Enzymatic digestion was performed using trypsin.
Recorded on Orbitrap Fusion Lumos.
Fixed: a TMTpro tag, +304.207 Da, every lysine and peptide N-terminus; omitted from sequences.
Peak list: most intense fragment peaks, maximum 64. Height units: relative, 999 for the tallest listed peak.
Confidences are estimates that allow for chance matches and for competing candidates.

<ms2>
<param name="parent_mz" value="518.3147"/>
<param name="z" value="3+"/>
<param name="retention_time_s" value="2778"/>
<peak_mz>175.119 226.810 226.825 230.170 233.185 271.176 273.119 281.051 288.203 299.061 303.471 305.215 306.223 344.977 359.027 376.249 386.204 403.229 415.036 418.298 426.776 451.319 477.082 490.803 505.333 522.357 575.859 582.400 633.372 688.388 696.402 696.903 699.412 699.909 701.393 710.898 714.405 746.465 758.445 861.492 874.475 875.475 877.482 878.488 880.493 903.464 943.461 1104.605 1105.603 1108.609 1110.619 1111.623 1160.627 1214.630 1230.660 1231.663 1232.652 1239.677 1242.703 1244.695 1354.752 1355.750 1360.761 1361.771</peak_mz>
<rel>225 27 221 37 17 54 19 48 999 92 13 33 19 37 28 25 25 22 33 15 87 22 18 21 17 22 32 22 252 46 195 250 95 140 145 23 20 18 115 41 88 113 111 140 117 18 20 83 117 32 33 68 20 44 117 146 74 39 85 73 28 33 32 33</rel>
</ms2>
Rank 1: KDQGIDLR
Assignment confidence: 95%
Alternatives: n/a
Formula: C55[13C]14H119N15[15N]4O20; Mass error: -0.5 ppm; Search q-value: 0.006; Residues whose order the peaks leave open: K1-D2, G4-I5
Ions assigned:
175.119	y1
271.176	y2-NH3
288.203	y2
305.215	whole tag
386.204	y3-NH3
403.229	y3
426.776	b2(2+)
490.803	b3(2+)
575.859	b5(2+)
633.372	b6(2+)
701.393	y6